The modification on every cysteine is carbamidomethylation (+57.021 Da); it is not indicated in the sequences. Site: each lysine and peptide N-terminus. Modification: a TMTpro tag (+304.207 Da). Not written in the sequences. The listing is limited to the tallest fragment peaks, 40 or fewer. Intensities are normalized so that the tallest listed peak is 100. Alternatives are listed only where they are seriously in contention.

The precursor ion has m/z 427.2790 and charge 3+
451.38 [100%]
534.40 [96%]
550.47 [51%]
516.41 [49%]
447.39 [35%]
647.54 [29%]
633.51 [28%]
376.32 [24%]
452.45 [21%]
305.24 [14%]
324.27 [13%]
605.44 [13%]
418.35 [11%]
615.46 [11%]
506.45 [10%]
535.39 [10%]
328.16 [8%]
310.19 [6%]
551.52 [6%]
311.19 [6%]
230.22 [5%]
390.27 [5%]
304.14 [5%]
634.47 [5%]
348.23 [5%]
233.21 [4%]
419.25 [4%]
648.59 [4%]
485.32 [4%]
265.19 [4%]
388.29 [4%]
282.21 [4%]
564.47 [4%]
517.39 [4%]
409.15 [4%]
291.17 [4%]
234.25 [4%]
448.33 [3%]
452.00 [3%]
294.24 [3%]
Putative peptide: AASVPVK 0.95
Modifications: only the fixed ones
Formula: C46[13C]14H104N10[15N]4O15
Theoretical neutral mass: 1278.8157 Da
Precursor error: -0.4 ppm
Cleavages seen: 6 of 6
Protein: Treacle protein (TCOF1, Q13428)
Organism: Homo sapiens
Observed mass: 1278.815 Da
Matched peaks: 324.27 = y3++; 376.32 = b1; 447.39 = b2; 448.33 = b2 13C; 451.38 = y1; 506.45 = a3; 516.41 = b3-H2O; 517.39 = b3-H2O 13C; 534.40 = b3; 535.39 = b3 13C; 550.47 = y2; 551.52 = y2 13C; 615.46 = b4-H2O; 633.51 = b4; 634.47 = b4 13C; 647.54 = y3; 648.59 = y3 13C

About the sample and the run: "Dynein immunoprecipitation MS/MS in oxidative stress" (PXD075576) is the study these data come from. Species of origin: Homo sapiens. Peptides were generated by digestion with trypsin. MS instrument: Orbitrap Eclipse | fragmentation: HCD. MS2 resolution: low (0.5 m/z tolerance).